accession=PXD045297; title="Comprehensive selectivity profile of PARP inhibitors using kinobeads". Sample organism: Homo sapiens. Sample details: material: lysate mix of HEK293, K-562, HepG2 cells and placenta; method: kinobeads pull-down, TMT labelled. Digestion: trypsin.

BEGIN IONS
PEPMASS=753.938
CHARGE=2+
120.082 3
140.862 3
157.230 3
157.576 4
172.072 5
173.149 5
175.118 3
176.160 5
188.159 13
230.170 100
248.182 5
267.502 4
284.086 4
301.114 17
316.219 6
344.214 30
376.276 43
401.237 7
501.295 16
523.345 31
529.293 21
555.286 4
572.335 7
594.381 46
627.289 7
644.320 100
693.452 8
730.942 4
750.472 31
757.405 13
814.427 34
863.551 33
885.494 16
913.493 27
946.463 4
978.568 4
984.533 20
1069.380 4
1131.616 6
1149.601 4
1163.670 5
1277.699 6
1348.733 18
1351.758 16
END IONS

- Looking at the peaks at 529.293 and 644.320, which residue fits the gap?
  The separation is 115.027, consistent with aspartate (D) at residue mass 115.027.

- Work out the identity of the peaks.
  376.28 -> y1, 523.35 -> y2, 594.38 -> y3, 693.45 -> y4, 750.47 -> y5, 863.55 -> y6, 1163.67 -> y9, 344.21 -> b1, 401.24 -> b2, 529.29 -> b3, 644.32 -> b4, 757.41 -> b5, 814.43 -> b6, 913.49 -> b7, 984.53 -> b8, 627.29 -> b4-NH3, 316.22 -> a1, 501.30 -> a3, 885.49 -> a7, 301.11 -> int GQD, 120.08 -> imm. F, 230.17 -> whole tag

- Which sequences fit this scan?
  [TMT6plex]-NGQDLGVAFK[TMT6plex]
Probability correct: 99%

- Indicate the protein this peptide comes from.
  Heterogeneous nuclear ribonucleoprotein U (HNRNPU, Q00839), residues 424 to 433.

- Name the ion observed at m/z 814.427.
  m/z 814.427: b6, the first 6 residues (NGQDLG), charge 1+.

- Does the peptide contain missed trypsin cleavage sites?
  None.